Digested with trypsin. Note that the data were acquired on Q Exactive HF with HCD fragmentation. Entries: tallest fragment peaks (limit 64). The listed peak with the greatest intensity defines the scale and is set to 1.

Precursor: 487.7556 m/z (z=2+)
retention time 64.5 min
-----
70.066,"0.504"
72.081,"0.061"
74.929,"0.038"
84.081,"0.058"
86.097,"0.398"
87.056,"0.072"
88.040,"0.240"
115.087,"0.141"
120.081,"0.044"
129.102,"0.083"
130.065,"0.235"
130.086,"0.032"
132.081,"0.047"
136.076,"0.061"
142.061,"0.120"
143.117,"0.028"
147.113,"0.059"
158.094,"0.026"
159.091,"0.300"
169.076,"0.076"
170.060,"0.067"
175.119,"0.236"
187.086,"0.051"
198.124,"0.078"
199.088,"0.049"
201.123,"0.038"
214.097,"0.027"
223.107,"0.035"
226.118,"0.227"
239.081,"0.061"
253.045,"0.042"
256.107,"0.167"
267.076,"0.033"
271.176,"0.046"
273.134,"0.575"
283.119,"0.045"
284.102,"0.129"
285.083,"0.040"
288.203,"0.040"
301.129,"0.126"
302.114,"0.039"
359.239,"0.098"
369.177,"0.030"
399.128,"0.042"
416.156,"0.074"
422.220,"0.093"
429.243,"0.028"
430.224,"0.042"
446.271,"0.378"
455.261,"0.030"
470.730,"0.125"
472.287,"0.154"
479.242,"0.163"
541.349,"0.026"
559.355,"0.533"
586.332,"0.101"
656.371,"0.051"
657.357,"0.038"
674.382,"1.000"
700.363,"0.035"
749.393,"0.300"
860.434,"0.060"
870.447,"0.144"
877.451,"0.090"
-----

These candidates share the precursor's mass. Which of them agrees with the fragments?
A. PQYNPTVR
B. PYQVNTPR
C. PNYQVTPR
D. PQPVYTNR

Option A: PQYNPTVR. The b and y ions that match come to 6 for A, 3 for B, 3 for C and 4 for D.

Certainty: 0.99
Ions assigned:
mz,ion
70.066,imm P
72.081,imm V
87.056,imm N
136.076,imm Y
158.094,y1-NH3
175.119,y1
198.124,a2
226.118,b2
430.224,y7-H2O^2+
455.261,y4-NH3
472.287,y4
479.242,precursor-NH3^2+
586.332,y5
749.393,y6
877.451,y7